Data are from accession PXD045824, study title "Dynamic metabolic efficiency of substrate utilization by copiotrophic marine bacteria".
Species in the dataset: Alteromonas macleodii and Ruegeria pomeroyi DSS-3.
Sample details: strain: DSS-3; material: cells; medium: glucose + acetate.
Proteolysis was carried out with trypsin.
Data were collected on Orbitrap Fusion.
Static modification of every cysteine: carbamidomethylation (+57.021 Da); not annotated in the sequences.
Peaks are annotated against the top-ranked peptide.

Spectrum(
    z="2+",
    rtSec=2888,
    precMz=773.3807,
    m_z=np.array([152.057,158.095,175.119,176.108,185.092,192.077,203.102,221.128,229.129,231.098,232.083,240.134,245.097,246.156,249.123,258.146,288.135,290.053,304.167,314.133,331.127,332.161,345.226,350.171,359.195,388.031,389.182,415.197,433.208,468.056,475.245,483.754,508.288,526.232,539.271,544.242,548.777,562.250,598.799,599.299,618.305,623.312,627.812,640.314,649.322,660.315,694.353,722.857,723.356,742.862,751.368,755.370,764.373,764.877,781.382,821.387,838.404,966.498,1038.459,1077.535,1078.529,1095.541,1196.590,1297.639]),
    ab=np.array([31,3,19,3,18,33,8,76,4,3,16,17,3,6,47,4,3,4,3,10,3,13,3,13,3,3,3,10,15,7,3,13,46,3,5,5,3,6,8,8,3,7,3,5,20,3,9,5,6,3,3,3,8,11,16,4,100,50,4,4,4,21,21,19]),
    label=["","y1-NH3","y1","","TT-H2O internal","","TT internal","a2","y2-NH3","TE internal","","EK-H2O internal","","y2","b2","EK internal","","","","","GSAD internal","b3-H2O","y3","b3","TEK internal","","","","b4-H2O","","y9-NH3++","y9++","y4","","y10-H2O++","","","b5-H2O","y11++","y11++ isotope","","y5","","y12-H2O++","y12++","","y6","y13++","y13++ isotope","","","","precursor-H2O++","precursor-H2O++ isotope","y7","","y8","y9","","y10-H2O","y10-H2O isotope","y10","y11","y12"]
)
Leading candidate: TFTTEKGSADYVAR
Match confidence: high, 99%
Competing matches: none
Modifications: none; Mass error: -0.2 ppm; Bonds covered: 13 of 13; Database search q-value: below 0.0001; Taxon: Ruegeria pomeroyi; Neutral mass: 1544.747 Da; Residues whose order the peaks leave open: none